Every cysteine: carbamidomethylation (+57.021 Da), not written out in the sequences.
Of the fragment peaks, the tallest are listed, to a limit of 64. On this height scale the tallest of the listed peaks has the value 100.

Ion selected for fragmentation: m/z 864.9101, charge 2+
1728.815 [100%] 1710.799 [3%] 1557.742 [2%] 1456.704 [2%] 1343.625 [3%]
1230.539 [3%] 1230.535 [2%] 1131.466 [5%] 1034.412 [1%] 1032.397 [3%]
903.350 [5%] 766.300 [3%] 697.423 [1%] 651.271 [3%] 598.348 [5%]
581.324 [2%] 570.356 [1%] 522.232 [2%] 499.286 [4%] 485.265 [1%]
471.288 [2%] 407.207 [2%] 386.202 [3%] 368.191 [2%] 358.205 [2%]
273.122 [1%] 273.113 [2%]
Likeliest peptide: GNTLLVVEHDEDTMR (confident)
Mods: none | Elemental formula: C71H117N21O27S | Mass error: -5.3 ppm | Observed mass: 1727.806 Da | Stretches of unproven order: G1-N2, T13-R15
Fragment ions: 273.122 is b3, 358.205 is a4, 368.191 is b4-H2O, 386.202 is b4, 407.207 is y3, 471.288 is a5, 499.286 is b5, 522.232 is y4, 570.356 is a6, 581.324 is b6-NH3, 598.348 is b6, 651.271 is y5, 697.423 is b7, 766.300 is y6, 903.350 is y7, 1032.397 is y8, 1131.466 is y9, 1230.539 is y10, 1343.625 is y11, 1456.704 is y12, 1557.742 is y13, 1728.815 is parent

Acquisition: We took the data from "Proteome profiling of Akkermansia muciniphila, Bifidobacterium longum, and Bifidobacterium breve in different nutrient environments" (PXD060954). Biological source: Akkermansia muciniphila ATCC BAA-835. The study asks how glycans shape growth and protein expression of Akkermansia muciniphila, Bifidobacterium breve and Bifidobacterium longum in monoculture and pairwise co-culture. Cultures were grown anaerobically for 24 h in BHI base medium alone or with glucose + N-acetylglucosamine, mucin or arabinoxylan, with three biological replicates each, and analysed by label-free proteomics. Protein cleavage by trypsin. Acquisition instrument: timsTOF Pro.